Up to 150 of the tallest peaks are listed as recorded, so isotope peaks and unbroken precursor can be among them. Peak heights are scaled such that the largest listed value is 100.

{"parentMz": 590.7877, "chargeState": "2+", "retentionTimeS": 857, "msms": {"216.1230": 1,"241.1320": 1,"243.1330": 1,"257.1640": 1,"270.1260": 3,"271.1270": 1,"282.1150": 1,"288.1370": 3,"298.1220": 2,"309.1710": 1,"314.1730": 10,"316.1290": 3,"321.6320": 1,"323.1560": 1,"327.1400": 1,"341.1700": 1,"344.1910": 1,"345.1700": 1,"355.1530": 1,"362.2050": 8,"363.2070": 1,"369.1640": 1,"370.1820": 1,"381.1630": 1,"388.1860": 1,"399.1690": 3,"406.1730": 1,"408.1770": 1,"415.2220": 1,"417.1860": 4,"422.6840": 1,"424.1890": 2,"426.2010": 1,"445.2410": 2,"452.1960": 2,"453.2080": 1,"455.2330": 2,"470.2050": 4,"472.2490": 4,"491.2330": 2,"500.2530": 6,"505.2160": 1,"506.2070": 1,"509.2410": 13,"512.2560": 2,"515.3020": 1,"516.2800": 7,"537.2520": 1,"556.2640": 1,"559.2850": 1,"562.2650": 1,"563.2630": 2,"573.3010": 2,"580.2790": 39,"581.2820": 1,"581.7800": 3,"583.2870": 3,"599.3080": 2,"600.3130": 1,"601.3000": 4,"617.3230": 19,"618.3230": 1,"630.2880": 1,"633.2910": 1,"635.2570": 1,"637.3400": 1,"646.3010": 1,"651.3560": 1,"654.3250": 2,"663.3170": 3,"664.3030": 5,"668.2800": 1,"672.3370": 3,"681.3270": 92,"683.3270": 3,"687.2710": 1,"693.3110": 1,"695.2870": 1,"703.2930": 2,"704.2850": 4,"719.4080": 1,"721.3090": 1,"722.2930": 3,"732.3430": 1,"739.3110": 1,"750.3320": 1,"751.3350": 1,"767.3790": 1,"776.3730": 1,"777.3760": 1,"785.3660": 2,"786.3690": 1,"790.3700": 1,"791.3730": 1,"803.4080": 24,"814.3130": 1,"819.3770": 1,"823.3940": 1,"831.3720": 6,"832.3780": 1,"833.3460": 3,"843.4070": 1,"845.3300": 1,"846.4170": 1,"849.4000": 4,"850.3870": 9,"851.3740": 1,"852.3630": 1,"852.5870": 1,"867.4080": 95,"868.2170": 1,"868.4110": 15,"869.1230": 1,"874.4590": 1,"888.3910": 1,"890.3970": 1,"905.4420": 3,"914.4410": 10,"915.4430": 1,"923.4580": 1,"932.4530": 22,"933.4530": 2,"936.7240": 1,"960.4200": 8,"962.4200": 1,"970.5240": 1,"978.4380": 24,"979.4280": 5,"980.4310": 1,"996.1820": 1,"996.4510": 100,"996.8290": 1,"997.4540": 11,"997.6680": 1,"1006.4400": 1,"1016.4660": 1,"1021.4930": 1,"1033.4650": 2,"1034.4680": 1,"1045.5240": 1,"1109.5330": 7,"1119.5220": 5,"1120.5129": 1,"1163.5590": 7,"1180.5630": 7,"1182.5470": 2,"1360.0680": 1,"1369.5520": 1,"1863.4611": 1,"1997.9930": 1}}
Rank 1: AIEWTAM[Oxidation]SQK (confidence 0.99)
Modifications: oxidation on M7 | Calculated monoisotopic mass: 1179.5594 Da | Bonds covered: 7 of 9 | Source protein: Uncharacterized protein (L914_09889, W2IWL4) | Position in protein: 17-26 | Precursor neutral mass: 1179.561 Da
Peak annotations: 243.1330 int(IE); 257.1640 y2-H2O; 270.1260 int(WT-H2O); 271.1270 int(WT-H2O) isotope; 288.1370 int(WT); 298.1220 int(EW-H2O); 314.1730 b3; 316.1290 int(EW); 341.1700 y6^2+; 344.1910 y3-H2O; 362.2050 y3; 363.2070 y3 isotope; 445.2410 y4-CH4SO; 491.2330 y4-H2O; 500.2530 b4; 506.2070 int(WTAM[Oxidation]); 509.2410 y4; 516.2800 y5-CH4SO; 562.2650 y5-H2O; 580.2790 y5; 581.2820 y5 isotope; 581.7800 p-H2O^2+; 583.2870 b5-H2O; 601.3000 b5; 654.3250 b6-H2O; 663.3170 y6-H2O; 664.3030 y6-NH3; 672.3370 b6; 681.3270 y6; 803.4080 y7-CH4SO; 819.3770 b7; 849.4000 y7-H2O; 850.3870 y7-NH3; 867.4080 y7; 868.4110 y7 isotope; 888.3910 b8-H2O; 932.4530 y8-CH4SO; 933.4530 y8-CH4SO isotope; 978.4380 y8-H2O; 979.4280 y8-NH3; 980.4310 y8-NH3 isotope; 996.4510 y8; 997.4540 y8 isotope; 1109.5330 y9

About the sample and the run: This sample is of Phytophthora nicotianae origin. Conditions of this sample: material: zoospore flagella membrane fraction; time: zoospore stage; medium: V8 liquid medium, then 2% water agar for 7 days, zoospores released in water; extract: membrane-enriched (Mem-PER), SDS-PAGE gel band in-gel tryptic digest. Cleaved with trypsin. Acquisition instrument: timsTOF Pro.